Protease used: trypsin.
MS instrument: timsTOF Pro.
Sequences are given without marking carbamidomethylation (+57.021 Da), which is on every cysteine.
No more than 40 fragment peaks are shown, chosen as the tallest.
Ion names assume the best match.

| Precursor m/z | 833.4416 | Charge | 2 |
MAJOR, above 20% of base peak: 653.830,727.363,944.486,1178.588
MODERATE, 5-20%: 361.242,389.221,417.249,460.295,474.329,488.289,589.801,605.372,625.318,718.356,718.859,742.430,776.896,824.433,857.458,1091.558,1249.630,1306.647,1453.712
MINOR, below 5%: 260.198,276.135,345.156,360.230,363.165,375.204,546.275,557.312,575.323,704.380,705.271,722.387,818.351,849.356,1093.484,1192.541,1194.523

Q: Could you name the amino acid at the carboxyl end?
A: Residue: lysine (K).

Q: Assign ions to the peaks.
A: y2 at 260.20, y3 at 361.24, y4 at 474.33, y8 at 944.49, y9 at 1091.56, y9++ at 546.28, y10 at 1178.59, y10++ at 589.80, y11 at 1249.63, y11++ at 625.32, y12 at 1306.65, y12++ at 653.83, y13 at 1453.71, y13++ at 727.36, y14++ at 776.90, b3 at 360.23, b4 at 417.25, b5 at 488.29, b6 at 575.32, b7 at 722.39, b11 at 1192.54, y13-H2O++ at 718.36, y13-NH3++ at 718.86, b6-H2O at 557.31, b7-H2O at 704.38, a5 at 460.30, p-H2O++ at 824.43, internal FGA at 276.14, internal FGAS at 363.17, internal VFGA at 375.20

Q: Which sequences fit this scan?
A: LVFGASFADHM[Oxidation]LTIK
Est. probability: 0.95

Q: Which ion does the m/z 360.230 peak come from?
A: The signal at m/z 360.230 corresponds to b3, namely the first 3 residues (LVF), charge 1+.